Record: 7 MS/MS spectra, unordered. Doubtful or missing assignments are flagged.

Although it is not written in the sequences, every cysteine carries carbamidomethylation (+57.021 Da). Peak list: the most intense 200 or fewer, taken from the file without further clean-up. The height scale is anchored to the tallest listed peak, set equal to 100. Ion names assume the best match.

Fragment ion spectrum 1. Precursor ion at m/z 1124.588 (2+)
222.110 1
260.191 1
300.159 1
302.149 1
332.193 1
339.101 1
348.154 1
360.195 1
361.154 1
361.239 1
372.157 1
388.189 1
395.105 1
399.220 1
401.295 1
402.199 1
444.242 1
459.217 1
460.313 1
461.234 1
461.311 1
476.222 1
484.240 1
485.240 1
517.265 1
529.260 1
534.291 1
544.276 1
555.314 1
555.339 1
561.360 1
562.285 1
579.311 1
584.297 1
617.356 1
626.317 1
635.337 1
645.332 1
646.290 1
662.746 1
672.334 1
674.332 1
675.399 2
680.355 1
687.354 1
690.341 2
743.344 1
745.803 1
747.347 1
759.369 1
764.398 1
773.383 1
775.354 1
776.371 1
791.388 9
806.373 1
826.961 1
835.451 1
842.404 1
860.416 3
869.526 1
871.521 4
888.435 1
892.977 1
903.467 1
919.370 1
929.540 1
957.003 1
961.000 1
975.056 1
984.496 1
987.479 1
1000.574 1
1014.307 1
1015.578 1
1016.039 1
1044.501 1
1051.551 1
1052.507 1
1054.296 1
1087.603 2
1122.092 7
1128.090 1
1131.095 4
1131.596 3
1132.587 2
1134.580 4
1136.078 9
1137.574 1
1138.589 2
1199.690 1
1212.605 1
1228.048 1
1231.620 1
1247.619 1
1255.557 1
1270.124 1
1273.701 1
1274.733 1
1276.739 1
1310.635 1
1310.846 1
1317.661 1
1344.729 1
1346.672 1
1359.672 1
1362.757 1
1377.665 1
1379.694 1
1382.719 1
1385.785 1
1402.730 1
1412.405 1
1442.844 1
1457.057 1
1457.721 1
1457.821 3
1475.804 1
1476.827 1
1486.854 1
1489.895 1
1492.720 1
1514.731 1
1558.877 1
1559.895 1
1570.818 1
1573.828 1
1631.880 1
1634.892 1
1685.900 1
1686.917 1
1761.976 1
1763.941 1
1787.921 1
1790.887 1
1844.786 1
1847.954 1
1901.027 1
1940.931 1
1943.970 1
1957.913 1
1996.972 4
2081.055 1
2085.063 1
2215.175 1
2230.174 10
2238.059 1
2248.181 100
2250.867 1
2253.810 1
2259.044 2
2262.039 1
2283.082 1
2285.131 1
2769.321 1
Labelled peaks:
y2 +IK: 260.191
y3 +T: 361.239
y4 +V: 460.313
y5 +T: 561.360
y7 +GG: 675.399
y9 +PV: 871.521
y10 +E: 1000.574
y11 +S: 1087.603
y13 +SV: 1273.701
y14 +A: 1344.729
y15 +L: 1457.821
y16 +T: 1558.877
b13: 1377.665
y17-17^2+: 835.451
b10-18: 1044.501
b21-17: 2085.063
Candidates:
  DVVM[+15.9949]TQTLASVSEPVGGTVTIK (uncertain, 40%)

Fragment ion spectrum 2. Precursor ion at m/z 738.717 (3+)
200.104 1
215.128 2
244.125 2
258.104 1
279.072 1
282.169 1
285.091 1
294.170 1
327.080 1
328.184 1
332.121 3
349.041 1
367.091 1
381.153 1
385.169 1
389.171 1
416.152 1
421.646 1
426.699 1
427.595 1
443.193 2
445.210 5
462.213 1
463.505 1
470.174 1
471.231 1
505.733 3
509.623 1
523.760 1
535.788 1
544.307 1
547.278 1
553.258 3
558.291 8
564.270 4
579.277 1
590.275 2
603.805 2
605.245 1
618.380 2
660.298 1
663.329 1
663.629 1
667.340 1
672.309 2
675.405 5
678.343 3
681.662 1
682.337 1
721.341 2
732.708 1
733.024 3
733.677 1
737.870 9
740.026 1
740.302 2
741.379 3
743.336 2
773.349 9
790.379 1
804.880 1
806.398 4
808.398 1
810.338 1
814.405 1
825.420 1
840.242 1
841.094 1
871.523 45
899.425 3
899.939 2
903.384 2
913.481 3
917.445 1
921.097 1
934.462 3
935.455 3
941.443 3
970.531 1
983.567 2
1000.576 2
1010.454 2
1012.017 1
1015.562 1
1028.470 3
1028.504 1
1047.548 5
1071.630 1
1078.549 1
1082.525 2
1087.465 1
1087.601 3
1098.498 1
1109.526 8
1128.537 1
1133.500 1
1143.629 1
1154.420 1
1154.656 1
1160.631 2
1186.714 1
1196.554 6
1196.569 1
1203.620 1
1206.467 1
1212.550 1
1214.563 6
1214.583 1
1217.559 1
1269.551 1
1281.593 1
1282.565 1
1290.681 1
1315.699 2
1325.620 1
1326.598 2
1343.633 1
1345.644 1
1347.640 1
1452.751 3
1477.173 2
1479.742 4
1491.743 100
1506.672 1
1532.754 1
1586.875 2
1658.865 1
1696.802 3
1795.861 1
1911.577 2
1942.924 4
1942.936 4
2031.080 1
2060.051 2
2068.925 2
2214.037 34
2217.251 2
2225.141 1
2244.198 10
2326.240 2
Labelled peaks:
y6: 618.380
y7 +G: 675.405
y9 +PV: 871.523
y10 +E: 1000.576
y11 +S: 1087.601
y11^2+: 544.307
b4: 443.193
b6 +TQ: 672.309
b7 +T: 773.349
b9 +PA: 941.443
b10 +S: 1028.470
b12 +VS: 1214.563
b13 +E: 1343.633
y11-17^2+: 535.788
b10-18: 1010.454
b11-18: 1109.526
b12-18: 1196.554
b13-18: 1325.620
b13-17: 1326.598
b16-64: 1532.754
p-18^3+: 732.708
Candidates:
  D[-18.0106]VVM[+15.9949]TQTPASVSEPVGGTVTIK (outside chance, 30%)

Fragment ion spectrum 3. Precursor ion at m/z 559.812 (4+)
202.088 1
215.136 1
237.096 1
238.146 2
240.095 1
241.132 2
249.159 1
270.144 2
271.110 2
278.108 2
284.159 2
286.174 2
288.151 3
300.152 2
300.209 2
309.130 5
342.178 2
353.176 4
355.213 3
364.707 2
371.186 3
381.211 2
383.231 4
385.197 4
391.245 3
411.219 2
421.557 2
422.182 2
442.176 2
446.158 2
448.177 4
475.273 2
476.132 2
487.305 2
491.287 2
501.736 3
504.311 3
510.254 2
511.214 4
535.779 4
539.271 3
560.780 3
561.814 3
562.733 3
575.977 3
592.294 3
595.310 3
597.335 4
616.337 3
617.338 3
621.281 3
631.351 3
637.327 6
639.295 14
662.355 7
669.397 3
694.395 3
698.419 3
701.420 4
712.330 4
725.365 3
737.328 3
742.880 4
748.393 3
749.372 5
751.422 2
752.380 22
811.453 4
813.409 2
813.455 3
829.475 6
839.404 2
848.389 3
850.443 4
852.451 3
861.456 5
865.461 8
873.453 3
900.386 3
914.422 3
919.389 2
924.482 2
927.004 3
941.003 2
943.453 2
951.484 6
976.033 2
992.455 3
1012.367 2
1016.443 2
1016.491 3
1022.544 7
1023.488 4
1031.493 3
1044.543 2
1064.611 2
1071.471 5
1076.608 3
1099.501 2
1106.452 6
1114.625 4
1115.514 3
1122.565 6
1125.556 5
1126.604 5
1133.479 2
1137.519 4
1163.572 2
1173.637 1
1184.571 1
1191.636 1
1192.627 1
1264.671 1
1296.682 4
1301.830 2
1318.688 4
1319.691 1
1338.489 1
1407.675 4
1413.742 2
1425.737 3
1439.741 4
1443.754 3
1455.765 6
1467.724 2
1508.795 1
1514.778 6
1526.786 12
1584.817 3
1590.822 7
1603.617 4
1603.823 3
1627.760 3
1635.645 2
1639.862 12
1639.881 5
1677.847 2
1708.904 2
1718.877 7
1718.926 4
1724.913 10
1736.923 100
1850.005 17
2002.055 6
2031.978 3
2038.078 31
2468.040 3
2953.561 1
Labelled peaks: no assignments
Candidates: unidentified

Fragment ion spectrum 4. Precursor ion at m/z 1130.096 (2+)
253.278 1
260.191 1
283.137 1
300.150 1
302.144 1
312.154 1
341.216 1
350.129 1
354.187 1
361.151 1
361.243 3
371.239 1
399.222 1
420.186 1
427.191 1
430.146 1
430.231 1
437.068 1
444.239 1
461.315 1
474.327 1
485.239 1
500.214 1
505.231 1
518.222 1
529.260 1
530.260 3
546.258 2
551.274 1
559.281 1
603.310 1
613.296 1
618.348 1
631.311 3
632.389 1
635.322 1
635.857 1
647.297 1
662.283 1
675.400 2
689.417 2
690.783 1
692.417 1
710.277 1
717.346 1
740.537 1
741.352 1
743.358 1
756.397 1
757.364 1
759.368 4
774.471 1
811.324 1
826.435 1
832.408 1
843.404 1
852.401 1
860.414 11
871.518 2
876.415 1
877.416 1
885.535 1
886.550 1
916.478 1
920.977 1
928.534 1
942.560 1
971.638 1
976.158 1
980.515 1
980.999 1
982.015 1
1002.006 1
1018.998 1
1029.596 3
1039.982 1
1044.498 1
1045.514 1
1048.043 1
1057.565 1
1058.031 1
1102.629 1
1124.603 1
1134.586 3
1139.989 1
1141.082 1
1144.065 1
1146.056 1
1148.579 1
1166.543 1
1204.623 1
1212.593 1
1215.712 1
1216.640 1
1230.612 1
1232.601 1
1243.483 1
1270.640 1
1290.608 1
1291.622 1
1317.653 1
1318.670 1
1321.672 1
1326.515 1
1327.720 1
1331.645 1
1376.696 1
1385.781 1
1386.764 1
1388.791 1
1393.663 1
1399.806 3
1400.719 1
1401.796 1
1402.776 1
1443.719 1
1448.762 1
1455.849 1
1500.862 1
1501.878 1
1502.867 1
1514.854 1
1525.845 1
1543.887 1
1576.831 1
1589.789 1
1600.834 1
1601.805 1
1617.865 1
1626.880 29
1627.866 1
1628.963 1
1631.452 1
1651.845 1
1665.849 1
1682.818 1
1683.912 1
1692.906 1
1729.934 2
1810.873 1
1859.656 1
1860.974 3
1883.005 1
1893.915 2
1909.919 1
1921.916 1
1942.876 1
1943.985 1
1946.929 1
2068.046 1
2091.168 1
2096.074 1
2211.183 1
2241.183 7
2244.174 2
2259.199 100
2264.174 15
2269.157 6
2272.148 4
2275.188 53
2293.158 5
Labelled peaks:
y2 +IK: 260.191
y3 +T: 361.243
y7: 675.400
y8 +V: 774.471
y9 +P: 871.518
y10 +A: 942.560
y11 +S: 1029.596
y18: 1729.934
y19 +M: 1860.974
y20^2+ +V: 980.515
b3 +ADI: 300.150
b4 +V: 399.222
b5 +M: 530.260
b6 +T: 631.311
b7 +Q: 759.368
b8 +T: 860.414
b10 +P[+15.9949]A: 1044.498
b12 +SV: 1230.612
b6-18: 613.296
b7-18: 741.352
b12-18: 1212.593
b22-17: 2096.074
Candidates:
  ADIVMTQTP[+15.9949]ASVSAPVGGTVTIK (uncertain, 40%)

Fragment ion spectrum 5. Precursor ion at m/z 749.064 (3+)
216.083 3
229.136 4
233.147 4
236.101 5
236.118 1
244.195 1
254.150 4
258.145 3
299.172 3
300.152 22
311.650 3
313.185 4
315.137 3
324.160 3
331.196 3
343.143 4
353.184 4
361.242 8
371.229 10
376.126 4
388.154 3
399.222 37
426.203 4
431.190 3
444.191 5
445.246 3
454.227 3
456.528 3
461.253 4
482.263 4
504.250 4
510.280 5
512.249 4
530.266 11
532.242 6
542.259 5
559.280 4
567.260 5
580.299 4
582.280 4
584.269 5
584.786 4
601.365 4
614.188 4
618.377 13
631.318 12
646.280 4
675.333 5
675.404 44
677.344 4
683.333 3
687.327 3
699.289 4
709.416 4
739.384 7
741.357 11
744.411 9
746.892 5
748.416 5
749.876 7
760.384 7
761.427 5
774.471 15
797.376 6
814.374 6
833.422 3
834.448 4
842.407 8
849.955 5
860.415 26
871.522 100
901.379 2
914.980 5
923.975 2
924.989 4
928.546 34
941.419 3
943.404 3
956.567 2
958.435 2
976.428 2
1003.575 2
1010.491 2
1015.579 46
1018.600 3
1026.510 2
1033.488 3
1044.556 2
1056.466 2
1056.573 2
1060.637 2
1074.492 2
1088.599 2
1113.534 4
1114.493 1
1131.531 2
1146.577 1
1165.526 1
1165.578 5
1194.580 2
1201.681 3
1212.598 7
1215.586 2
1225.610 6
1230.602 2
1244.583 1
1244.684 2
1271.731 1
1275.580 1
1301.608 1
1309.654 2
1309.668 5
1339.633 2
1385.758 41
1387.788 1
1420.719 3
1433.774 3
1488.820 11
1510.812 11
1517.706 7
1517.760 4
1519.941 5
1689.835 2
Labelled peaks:
y3 +TIK: 361.242
y6 +GTV: 618.377
y7 +G: 675.404
y8 +V: 774.471
y9 +P: 871.522
y10 +G: 928.546
y11 +S: 1015.579
y13 +SV: 1201.681
y15 +P[+15.9949]A: 1385.758
y19^2+: 923.975
b3 +ADI: 300.152
b4 +V: 399.222
b5 +M: 530.266
b6 +T: 631.318
b8 +QT: 860.415
b11 +P[+15.9949]AS: 1131.531
b12 +V: 1230.602
y6-17: 601.365
y18-17^2+: 849.955
y19-18^2+: 914.980
b5-18: 512.249
b7-18: 741.357
b8-18: 842.407
b10-18: 1026.510
b11-18: 1113.534
b11-17: 1114.493
b12-18: 1212.598
a4: 371.229
int GPV: 254.150
int ASV: 258.145
int IVMT: 445.246
Candidates:
  ADIVMTQTP[+15.9949]ASVSGPVGGTVTIK (favoured, 75%)

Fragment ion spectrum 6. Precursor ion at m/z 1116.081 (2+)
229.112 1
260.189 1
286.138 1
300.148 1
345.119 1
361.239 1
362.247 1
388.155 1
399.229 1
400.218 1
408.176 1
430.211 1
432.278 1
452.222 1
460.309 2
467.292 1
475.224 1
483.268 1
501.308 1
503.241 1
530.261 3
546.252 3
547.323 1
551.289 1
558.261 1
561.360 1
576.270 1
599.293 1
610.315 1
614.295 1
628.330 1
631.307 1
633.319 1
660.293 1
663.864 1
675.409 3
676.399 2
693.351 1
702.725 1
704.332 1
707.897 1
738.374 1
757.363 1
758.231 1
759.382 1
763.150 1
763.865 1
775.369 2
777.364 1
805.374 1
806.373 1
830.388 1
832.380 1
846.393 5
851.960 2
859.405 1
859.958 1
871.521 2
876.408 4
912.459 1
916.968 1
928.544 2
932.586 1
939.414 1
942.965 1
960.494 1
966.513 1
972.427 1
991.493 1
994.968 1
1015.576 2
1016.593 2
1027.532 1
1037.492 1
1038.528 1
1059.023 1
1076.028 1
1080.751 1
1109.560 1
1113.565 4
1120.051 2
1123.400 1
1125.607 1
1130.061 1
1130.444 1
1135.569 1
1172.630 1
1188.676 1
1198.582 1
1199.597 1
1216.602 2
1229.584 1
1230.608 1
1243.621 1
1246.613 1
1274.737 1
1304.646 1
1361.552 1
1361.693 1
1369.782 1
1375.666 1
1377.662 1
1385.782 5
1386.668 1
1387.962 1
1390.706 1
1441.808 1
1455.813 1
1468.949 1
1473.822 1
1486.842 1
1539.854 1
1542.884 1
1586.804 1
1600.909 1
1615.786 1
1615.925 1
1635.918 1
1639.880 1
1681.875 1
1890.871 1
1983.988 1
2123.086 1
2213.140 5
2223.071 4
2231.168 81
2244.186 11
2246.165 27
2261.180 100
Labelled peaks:
y4: 460.309
y5 +T: 561.360
y7 +GG: 675.409
y19^2+: 916.968
y20^2+ +V: 966.513
b4: 399.229
b5 +M[+15.9949]: 546.252
b7 +TQ: 775.369
b8 +T: 876.408
b12: 1246.613
b14 +S[-18.0106]A: 1386.668
b7-18: 757.363
b8-17: 859.405
b12-17: 1229.584
p: 2231.168
Candidates:
  ADIVM[+15.9949]TQTPSSVS[-18.0106]AAVGGTVTIK (outside chance, 30%)

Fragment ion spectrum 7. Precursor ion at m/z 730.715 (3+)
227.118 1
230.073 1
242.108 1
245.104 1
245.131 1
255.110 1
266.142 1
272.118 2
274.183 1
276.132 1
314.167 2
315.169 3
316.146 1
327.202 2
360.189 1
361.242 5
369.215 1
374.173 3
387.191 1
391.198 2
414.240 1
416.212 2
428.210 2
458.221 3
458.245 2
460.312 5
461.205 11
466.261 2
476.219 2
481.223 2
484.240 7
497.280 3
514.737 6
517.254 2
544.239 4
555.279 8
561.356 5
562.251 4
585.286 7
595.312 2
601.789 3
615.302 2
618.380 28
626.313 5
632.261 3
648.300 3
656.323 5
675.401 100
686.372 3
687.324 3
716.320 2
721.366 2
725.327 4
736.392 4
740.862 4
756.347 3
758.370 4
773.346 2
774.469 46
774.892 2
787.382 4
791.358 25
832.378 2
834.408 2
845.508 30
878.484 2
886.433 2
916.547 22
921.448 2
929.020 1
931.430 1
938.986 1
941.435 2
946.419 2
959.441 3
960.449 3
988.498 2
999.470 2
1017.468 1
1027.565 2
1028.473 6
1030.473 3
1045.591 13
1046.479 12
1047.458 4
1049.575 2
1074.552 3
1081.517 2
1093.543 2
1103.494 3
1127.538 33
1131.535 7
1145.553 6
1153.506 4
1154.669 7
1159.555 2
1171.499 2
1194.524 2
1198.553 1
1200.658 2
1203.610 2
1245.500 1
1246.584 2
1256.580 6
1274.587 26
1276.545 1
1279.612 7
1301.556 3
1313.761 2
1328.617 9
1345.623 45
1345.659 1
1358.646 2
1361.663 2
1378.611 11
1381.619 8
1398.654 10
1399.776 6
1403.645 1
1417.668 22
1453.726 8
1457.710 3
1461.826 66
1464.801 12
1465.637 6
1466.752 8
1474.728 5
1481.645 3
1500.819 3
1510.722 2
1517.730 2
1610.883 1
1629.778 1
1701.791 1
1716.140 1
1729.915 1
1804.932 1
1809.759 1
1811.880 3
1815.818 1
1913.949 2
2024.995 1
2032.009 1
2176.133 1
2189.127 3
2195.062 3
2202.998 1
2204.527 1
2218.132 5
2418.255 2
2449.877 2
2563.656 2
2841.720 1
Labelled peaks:
y3 +TIK: 361.242
y4 +V: 460.312
y5 +T: 561.356
y6 +G: 618.380
y7 +G: 675.401
y8 +V: 774.469
y9 +A: 845.508
y19^2+: 938.986
b3 +DVV: 314.167
b10: 1030.473
b13 +VSE: 1345.623
b17: 1629.778
b12-18: 1198.553
b13-17: 1328.617
b14-18: 1398.654
b19-18: 1811.880
int VSE: 316.146
int TQTP: 428.210
Candidates:
  DVVMTQTPASVSEAVGGTVTIK (uncertain, 40%)

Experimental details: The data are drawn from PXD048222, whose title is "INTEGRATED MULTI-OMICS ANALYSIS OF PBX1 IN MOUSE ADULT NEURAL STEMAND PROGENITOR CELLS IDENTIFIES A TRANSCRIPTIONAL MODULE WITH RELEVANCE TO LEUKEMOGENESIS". Species of origin: Mus musculus. The protein sample was treated with trypsin for digestion. The measurements were made on timsTOF Pro 2. Multiply charged fragments may be listed at their singly charged m/z, since the data were charge-deconvoluted.